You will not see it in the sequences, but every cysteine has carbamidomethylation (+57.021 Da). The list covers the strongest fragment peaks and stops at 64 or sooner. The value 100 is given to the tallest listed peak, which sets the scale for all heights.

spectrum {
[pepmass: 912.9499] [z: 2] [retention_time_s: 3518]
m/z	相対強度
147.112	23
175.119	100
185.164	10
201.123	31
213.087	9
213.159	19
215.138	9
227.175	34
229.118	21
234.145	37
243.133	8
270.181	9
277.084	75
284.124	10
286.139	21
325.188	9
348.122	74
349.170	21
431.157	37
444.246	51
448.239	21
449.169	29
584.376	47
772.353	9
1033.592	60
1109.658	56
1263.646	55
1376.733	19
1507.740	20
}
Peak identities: y1 +K = 147.112; y2 +S = 234.145; y3 +N[+0.9840] = 349.170; y4 +V = 448.239; y9 = 1033.592; y11 +DD = 1263.646; y12 +L = 1376.733; b2 +M[+15.9949]E = 277.084; b3 +A = 348.122; b4 +T = 449.169; b2-CH4SO = 213.087; b3-CH4SO = 284.124; b4-H2O = 431.157; int VL-CO = 185.164; int LD-CO = 201.123; int VL = 213.159; int TL = 215.138; int LI = 227.175; int LD = 229.118
Hits:
1) M[+15.9949]EATLDDPYVLIVN[+0.9840]SK, probability 99%
Mods: oxidation on M1 and deamidation on N14 | Theoretical neutral mass: 1823.8863 Da | Precursor error: -0.6 ppm | Explained intensity: 64% | Bonds covered: 9 of 15 | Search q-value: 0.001 | Precursor neutral mass: 1823.885 Da

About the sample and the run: Sample conditions: organism: Homo sapiens; material: dental calculus (ancient). Proteins were digested with trypsin. Acquisition instrument: Q Exactive HF.